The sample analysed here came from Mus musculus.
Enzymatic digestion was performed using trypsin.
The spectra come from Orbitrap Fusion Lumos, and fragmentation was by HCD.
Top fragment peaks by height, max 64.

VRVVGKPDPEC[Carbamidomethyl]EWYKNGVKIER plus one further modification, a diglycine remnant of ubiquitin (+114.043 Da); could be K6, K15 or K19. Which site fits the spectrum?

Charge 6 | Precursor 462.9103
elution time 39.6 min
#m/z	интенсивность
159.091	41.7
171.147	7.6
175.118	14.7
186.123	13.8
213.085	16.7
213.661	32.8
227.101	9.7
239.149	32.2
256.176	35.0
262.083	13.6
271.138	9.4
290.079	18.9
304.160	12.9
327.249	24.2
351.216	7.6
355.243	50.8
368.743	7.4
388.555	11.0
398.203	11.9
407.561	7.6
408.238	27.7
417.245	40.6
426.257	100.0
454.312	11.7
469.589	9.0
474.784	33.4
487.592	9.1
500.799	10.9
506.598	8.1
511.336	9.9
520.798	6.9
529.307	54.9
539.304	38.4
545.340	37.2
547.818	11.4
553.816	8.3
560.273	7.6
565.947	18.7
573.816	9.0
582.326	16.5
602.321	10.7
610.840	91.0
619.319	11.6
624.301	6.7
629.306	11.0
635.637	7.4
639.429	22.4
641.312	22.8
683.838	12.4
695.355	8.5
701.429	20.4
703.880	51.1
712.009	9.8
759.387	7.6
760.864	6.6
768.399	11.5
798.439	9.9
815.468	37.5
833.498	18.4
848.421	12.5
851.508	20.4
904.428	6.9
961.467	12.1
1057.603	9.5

The site that agrees with y(6)++ at 351.216, y(4) at 545.340 and y(6) at 701.429 is K15 and not K19. Ion(s) b(8)++ at 426.257, y(8)++ at 529.307 and y(9)++ at 610.840: match for K15, no match for K6. The site is K15, that is, VRVVGKPDPEC[Carbamidomethyl]EWYK[GG]NGVKIER.

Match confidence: secure, 99%
Assigned peaks: 175.118: y(1) | 304.160: y(2) | 417.245: y(3) | 545.340: y(4) | 701.429: y(6) | 351.216: y(6)++ | 815.468: y(7) | 408.238: y(7)++ | 1057.603: y(8) | 529.307: y(8)++ | 610.840: y(9)++ | 407.561: y(9)+++ | 703.880: y(10)++ | 469.589: y(10)+++ | 768.399: y(11)++ | 848.421: y(12)++ | 565.947: y(12)+++ | 961.467: y(14)++ | 641.312: y(14)+++ | 712.009: y(16)+++ | 256.176: b(2) | 355.243: b(3) | 454.312: b(4) | 511.336: b(5) | 639.429: b(6) | 368.743: b(7)++ | 851.508: b(8) | 426.257: b(8)++ | 474.784: b(9)++ | 539.304: b(10)++ | 619.319: b(11)++ | 683.838: b(12)++ | 798.439: y(7)-NH3 | 520.798: y(8)-NH3++ | 602.321: y(9)-NH3++ | 695.355: y(10)-NH3++ | 759.387: y(11)-H2O++ | 904.428: y(13)-NH3++ | 239.149: b(2)-NH3 | 833.498: b(8)-H2O | 327.249: a(3) | 186.123: internal GK | 213.085: internal PD | 227.101: internal PE | 262.083: internal EC[Carbamidomethyl]-CO | 271.138: internal NGV | 290.079: internal EC[Carbamidomethyl] | 398.203: internal GKPD | 159.091: imm. W